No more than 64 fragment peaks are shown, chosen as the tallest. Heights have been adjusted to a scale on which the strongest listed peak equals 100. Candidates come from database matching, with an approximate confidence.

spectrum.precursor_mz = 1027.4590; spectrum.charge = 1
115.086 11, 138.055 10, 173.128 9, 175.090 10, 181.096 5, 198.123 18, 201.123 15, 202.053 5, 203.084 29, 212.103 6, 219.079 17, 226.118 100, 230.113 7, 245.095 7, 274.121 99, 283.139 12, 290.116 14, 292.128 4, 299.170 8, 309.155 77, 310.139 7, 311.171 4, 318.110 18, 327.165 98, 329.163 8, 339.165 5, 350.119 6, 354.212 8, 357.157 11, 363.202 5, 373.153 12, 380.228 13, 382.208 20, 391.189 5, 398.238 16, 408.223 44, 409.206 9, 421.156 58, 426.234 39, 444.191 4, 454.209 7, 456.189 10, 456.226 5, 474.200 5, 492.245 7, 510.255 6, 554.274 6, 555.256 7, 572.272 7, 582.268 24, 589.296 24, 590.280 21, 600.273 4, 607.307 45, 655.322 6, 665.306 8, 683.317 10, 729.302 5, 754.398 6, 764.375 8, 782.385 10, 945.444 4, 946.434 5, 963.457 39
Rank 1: MAAM[+15.9949]PQTVY [possible, 60%]; M[+15.9949]AAMPQTVY [possible, 40%]
Identified fragments (first sequence):
- 510.26: y4
- 607.31: y5
- 203.08: b2
- 274.12: b3
- 421.16: b4
- 492.25: y4-H2O
- 589.30: y5-H2O
- 590.28: y5-NH3
- 357.16: b4-CH4SO
- 454.21: b5-CH4SO
- 582.27: b6-CH4SO
- 683.32: b7-CH4SO
- 729.30: b7-H2O
- 782.39: b8-CH4SO
- 175.09: a2
- 963.46: prec-CH4SO
- 290.12: internal-AAM[+15.9949]
- 309.16: internal-PQT-H2O
- 327.17: internal-PQT
- 373.15: internal-M[+15.9949]PQ
- 426.23: internal-PQTV
- 444.19: internal-AM[+15.9949]PQ
- 474.20: internal-M[+15.9949]PQT

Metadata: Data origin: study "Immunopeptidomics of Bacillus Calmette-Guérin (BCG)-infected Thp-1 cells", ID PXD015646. Conditions of this sample: organism: Homo sapiens infected with Mycobacterium bovis BCG; strain: THP-1; material: macrophage-like cells (PMA-differentiated); treatment: infection with BCG-GFP; extract: HLA class I-bound peptides (W6/32 immunoprecipitation); fraction: pooled odd HPLC fractions. No digest: the peptides were measured without adding a protease. These spectra were measured on Orbitrap Fusion Lumos.